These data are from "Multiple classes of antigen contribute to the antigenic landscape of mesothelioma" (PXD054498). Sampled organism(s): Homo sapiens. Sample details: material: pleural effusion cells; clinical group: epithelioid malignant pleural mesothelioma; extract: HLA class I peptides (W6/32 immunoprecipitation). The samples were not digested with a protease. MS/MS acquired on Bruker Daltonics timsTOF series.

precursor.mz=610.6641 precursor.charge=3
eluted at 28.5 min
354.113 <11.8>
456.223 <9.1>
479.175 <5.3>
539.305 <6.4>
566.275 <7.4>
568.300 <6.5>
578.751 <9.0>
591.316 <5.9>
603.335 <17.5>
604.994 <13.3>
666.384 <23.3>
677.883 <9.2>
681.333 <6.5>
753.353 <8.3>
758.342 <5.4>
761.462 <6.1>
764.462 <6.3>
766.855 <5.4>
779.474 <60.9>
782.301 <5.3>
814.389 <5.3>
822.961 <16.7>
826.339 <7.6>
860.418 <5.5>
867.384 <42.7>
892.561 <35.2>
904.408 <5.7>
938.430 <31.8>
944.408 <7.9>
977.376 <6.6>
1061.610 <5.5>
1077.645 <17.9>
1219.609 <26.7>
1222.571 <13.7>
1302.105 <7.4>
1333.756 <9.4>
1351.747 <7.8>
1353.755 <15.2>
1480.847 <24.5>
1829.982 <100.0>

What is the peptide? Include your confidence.
GEYKFQNALLVRYTK
Match probability: 99%

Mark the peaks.
1829.98 [p], 779.47 [y6], 867.38 [b7], 892.56 [y7], 938.43 [b8], 1480.85 [y12], 666.38 [y5], 1077.65 [y9], 603.34 [y10^2+], 604.99 [p-NH3^3+], 753.35 [b6], 539.31 [y9^2+], 761.46 [y6-H2O]

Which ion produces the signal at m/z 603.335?
The ion y10^2+ accounts for m/z 603.335: the last 10 residues (QNALLVRYTK), charge 2+.

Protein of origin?
Albumin (ALB, P02768), residues 423 to 437.

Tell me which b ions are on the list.
b6, b7 and b8.

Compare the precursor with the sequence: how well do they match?
From the calculated m/z, 610.6685, an error of -7.1 ppm follows.